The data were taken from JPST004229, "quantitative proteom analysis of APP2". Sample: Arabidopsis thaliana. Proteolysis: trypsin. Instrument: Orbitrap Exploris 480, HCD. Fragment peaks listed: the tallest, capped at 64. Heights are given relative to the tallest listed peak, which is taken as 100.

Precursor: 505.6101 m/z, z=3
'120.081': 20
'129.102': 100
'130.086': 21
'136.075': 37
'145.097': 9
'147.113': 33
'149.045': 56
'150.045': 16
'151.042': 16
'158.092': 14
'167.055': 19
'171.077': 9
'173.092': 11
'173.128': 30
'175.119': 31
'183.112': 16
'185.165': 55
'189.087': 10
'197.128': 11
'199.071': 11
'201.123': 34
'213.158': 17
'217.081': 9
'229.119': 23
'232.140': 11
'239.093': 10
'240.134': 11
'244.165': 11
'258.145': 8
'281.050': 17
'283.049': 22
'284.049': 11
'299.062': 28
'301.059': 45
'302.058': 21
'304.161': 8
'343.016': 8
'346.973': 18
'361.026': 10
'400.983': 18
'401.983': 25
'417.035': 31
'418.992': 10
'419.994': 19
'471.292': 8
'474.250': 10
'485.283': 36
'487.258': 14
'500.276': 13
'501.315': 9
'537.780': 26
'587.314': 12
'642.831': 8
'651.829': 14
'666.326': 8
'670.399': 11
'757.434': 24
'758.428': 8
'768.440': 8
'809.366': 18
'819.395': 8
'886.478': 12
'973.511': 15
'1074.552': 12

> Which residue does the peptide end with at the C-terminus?
R, arginine.

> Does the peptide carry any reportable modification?
No modifications to list.

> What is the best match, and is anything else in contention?
IVEVTSESGKPVNR
How sure: 0.99

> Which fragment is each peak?
175.119	y1 +R
485.283	y4 +PVN
670.399	y6 +GK
757.434	y7 +S
886.478	y8 +E
973.511	y9 +S
487.258	y9++
1074.552	y10 +T
537.780	y10++
587.314	y11++ +V
651.829	y12++ +E
213.158	b2 +IV
158.092	y1-NH3
642.831	y12-H2O++
185.165	a2